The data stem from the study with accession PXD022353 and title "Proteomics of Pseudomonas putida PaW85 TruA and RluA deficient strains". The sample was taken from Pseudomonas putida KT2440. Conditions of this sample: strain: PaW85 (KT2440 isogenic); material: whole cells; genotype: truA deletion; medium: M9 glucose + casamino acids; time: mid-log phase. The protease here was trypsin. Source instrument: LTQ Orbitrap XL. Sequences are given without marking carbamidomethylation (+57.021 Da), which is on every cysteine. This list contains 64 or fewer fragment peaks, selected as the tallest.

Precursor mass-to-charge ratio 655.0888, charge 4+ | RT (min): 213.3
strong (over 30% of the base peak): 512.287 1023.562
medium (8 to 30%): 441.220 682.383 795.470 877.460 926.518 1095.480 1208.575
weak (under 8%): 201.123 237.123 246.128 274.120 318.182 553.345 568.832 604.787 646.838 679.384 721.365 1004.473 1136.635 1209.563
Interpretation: LGFAADQRDYAICLPMLEHLGVK
Reliability: 0.90
Chemical formula: C117H185N31O33S2 | Monoisotopic mass: 2616.3192 Da | Precursor mass error: +2.6 ppm | Matched intensity: 78% | Backbone bonds with an ion: 8 of 22 | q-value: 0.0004 | Observed mass: 2616.326 Da
Peak labels: 246.128 -> internal IC-CO, 274.120 -> internal IC, 318.182 -> b3, 512.287 -> y9^2, 553.345 -> y5, 568.832 -> y10^2, 604.787 -> b11^2, 682.383 -> y6, 795.470 -> y7, 926.518 -> y8, 1023.562 -> y9, 1136.635 -> y10, 1208.575 -> b11